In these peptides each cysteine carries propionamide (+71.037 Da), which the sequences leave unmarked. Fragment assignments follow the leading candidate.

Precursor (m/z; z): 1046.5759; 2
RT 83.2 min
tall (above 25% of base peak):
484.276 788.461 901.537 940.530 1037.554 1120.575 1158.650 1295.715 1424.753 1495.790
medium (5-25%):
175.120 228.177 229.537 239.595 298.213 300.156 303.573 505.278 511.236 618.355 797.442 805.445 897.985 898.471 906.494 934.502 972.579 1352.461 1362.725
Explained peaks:
ion	m/z
y1 +R	175.120
y5	505.278
y6 +L	618.355
y8 +GI	788.461
y9 +L	901.537
y10 +A	972.579
y12 +GE	1158.650
y13 +H	1295.715
y14 +E	1424.753
y15 +A	1495.790
y18(2+) +ADI	897.985
b3 +ALL	298.213
b5 +AD	484.276
b8 +IAE	797.442
b9 +H	934.502
b11 +GE	1120.575
p-H2O(2+)	1037.554
int. LAD	300.156
First choice: ALLADIAEHGEALGILSATAR
Probability: 0.99
Modified residues: none; Elemental formula: C91H154N26O30; Calculated monoisotopic mass: 2091.1324 Da; Error: +2.3 ppm; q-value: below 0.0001; Protein match: Protein amnionless (AMN, F1MQD9); Residues: 332-352; Organism: Bos taurus; Order not fixed by the main ion series: A1-L3, A4-D5, G10-E11, G14-I15, S17-A20

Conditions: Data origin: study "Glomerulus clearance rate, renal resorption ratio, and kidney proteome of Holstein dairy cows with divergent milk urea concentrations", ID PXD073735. The sample under study is from Bos taurus. Recorded for this sample: strain: German Holstein; material: kidney cortex and medulla; medium: total mixed ration, 15% crude protein. Proteolysis: trypsin. The spectra were recorded on Q Exactive HF.